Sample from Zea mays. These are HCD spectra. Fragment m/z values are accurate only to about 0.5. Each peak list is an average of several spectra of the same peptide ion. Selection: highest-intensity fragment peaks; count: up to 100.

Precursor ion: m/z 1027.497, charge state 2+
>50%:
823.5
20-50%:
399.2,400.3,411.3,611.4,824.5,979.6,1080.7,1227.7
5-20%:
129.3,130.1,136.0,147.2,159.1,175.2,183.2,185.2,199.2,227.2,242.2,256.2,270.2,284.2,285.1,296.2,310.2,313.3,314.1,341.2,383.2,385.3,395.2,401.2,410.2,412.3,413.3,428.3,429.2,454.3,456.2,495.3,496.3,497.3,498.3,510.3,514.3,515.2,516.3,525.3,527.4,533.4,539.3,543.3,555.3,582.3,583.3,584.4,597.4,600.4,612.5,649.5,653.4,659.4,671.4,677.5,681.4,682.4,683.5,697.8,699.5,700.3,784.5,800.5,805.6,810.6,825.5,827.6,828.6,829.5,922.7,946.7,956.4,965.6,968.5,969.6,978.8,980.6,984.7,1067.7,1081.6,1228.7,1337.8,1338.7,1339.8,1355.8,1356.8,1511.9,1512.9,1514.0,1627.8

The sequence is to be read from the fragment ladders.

Precursor m/z 1027.497, charge 2+, neutral mass 2052.979 Da.

Beginning at water plus a proton (19.018), read the y ions from the C-terminus:
y1 147.2: +128.2 = K/Q
y2 310.2: +163.0 = Y
y3 411.3: +101.1 = T
y4 510.3: +99.0 = V
y5 611.4: +101.1 = T
y7 823.5: +212.1 = a gap that may be D + P, or L/I + V (this step gives no order)
y8 922.7: +99.2 = V
y9 979.6: +56.9 = G
y10 1080.7: +101.1 = T
y11 1227.7: +147.0 = F
y12 1355.8: +128.1 = K/Q
y(n) 1511.9: +156.1 = a gap that may be R, or G + V (this step gives no order)
Taking the last y ion from MH+ leaves 542.1 = a gap that this step does not resolve

Series: b; read from: N-terminus; start: a proton (1.007):
b(n) 242.2: +241.2 = a gap that may be K/Q + L/I (this step gives no order)
b(n) 428.3: +186.1 = W
b(n) 543.3: +115.0 = D
b(n) 600.4: +57.1 = G
b(n) 699.5: +99.1 = V
b(n) 827.6: +128.1 = K/Q

Result: [241.2]WDGV(K/Q)FTGV[212.1]TVTY(K/Q), incomplete where a mass is shown.

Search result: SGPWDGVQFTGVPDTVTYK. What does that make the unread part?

SGP accounts for the 241.2 gap (calc. 241.106).
PD accounts for the 212.1 gap (calc. 212.080).
Calculated mass 2052.979 Da; observed 2052.979 Da.

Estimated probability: 0.99
Fragment ions: y_7 823.5 | y_7 isotope 824.5 | y_10 1080.7 | y_11 1227.7 | y_3 411.3 | y_5 611.4 | y_9 979.6 | b_5 543.3 | b_6-H2O 582.3 | y_12-NH3 1338.7 | y_12 1355.8 | y_10 isotope 1081.6 | y_14 1511.9 | y_11 isotope 1228.7 | b_5-H2O 525.3 | y_12-NH3 isotope 1339.8 | y_2 310.2 | y_9 isotope 980.6 | y_12 isotope 1356.8 | b_7-H2O 681.4 | b_7 699.5 | W immonium 159.1 | b_3 242.2 | a_7 671.4 | y_1 147.2 | y_5 isotope 612.5 | b_4 428.3 | y_8 922.7 | y_3 isotope 412.3 | b_6-H2O isotope 583.3 | y_4 510.3 | y_14 isotope 1512.9 | y_12-H2O 1337.8 | b_4-H2O 410.2 | b_6 600.4 | b_8 827.6 | b_7 isotope 700.3